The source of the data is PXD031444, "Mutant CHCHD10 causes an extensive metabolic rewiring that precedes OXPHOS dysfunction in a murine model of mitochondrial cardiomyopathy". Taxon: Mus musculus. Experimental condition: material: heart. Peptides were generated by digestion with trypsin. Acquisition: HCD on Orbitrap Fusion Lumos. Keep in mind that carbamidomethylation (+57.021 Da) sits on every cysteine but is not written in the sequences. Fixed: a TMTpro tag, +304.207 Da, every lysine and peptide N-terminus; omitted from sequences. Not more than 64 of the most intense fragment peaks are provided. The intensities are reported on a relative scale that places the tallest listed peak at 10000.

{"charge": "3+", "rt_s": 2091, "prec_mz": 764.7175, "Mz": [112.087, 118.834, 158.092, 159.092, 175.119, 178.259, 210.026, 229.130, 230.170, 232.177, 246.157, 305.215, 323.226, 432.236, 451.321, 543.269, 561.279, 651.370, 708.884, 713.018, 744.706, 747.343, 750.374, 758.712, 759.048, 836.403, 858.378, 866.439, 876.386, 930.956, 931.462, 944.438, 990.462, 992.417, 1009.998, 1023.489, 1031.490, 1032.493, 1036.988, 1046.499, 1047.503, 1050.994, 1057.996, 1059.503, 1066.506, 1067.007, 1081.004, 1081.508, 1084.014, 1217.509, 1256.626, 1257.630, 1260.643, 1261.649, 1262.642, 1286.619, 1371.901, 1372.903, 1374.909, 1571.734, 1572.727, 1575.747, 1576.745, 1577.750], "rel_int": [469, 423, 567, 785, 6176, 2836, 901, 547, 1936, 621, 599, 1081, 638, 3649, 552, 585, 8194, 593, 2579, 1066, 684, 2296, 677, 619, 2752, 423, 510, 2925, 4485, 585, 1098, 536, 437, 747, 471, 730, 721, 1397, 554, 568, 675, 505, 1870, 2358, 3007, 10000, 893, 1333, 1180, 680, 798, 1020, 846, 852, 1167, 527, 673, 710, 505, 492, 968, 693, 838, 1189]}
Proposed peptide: TQSKPEDEADEWAR, carrying a sodium ion in place of a proton (+21.982 Da) at an undetermined site (probable)
Protein: LIM domain-binding protein 3 (Ldb3, Q9JKS4) | Location: 249-262 | Organism: Mus musculus
Ions assigned:
* 112.087 = imm R-NH3
* 158.092 = y(1)-NH3
* 159.092 = imm W
* 175.119 = y(1)
* 229.130 = y(2)-NH3
* 246.157 = y(2)
* 305.215 = tag ion
* 432.236 = y(3)
* 543.269 = y(4)-H2O
* 561.279 = y(4)
* 651.370 = b(6)^2
* 708.884 = b(7)^2
* 747.343 = y(6)
* 758.712 = precursor-H2O^3
* 759.048 = precursor-NH3^3
* 836.403 = y(11)^2
* 858.378 = y(7)-H2O
* 866.439 = b(10)^2
* 876.386 = y(7)
* 930.956 = b(11)^2
* 931.462 = b(11)^2+i